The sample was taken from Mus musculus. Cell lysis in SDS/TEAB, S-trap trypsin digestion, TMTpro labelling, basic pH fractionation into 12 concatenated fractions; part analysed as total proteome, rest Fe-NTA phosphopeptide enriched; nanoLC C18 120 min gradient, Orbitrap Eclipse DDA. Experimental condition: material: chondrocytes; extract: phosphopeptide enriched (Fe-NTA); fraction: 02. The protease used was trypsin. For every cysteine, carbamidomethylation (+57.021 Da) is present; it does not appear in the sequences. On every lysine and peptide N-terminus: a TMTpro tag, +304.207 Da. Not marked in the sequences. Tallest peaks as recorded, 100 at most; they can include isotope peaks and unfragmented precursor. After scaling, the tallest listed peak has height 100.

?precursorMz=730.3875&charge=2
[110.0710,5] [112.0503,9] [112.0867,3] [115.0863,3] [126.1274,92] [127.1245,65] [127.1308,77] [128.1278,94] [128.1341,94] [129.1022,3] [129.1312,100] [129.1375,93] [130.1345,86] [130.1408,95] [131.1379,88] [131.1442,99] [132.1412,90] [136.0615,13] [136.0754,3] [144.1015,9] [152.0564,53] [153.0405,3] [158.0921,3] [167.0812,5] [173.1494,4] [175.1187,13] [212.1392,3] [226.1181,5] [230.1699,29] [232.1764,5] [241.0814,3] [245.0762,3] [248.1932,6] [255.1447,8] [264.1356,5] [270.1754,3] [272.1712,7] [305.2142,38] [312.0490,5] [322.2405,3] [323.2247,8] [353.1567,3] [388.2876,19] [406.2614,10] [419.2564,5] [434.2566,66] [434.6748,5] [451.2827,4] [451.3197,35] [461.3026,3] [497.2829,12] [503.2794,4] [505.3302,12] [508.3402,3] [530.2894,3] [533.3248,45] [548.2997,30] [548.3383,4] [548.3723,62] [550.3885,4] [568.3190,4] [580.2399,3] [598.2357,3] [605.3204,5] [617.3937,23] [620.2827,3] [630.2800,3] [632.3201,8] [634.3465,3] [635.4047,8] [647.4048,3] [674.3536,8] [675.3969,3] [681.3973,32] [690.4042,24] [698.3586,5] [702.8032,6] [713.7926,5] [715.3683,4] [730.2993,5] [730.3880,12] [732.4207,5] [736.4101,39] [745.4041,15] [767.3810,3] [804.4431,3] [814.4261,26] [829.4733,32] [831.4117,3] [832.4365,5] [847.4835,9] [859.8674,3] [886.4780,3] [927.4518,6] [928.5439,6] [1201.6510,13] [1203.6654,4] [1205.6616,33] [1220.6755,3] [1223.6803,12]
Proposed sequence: EVPDS[Phospho]PK
Confidence: high, 99%
Next best: none in contention
Theoretical neutral mass: 1458.7617 Da | Backbone bonds with an ion: 5 of 6 | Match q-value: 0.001 | Neutral mass: 1458.760 Da | Stretches of unproven order: P3-D4
Explained peaks:
451.32: y1
548.37: y2
715.37: y3
927.45: y5
434.26: b1
533.32: b2
745.40: b4
617.39: y3-H3PO4
732.42: y4-H3PO4
829.47: y5-H3PO4
928.54: y6-H3PO4
814.43: b5-H3PO4
406.26: a1
505.33: a2
681.40: precursor-H3PO4²⁺
730.39: precursor²⁺
305.21: cleaved tag
126.13: tag reporter
127.12: tag reporter
127.13: tag reporter
128.13: tag reporter
128.13: tag reporter
129.13: tag reporter
129.14: tag reporter
130.13: tag reporter
130.14: tag reporter
131.14: tag reporter
131.14: tag reporter
132.14: tag reporter